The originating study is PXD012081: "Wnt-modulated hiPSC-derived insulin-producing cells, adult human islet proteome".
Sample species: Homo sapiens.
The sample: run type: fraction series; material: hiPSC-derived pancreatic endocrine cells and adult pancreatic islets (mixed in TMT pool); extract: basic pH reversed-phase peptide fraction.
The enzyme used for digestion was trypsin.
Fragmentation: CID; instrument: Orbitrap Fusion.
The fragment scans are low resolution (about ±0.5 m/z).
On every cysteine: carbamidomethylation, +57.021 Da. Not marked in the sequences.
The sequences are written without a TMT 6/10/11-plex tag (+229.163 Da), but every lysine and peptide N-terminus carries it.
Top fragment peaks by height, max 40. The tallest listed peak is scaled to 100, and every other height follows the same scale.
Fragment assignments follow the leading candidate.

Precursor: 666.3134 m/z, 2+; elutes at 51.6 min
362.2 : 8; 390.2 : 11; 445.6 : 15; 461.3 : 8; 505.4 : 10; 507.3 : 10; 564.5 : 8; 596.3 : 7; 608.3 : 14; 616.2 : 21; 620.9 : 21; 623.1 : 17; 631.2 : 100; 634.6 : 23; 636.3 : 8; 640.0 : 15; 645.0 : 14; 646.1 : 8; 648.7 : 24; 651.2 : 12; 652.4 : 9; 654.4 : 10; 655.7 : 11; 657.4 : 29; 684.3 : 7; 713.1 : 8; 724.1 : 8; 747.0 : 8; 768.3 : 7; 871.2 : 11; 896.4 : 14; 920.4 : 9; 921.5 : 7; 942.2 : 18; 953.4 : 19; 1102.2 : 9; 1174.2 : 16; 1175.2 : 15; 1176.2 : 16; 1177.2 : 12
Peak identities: 362.2 a1, 390.2 b1, 461.3 b2, 507.3 y5, 608.3 b3, 657.4 parent-18^2, 768.3 b4, 896.4 b6, 953.4 b7
Peptide matches:
1. CAFCGAGFGR (confidence 0.99)
Modifications: only the fixed ones
Elemental formula: C54[13C]4H87N16[15N]O15S2
Calculated mass: 1330.6114 Da
Error: +0.7 ppm
Intensity explained: 20%
Neutral mass: 1330.612 Da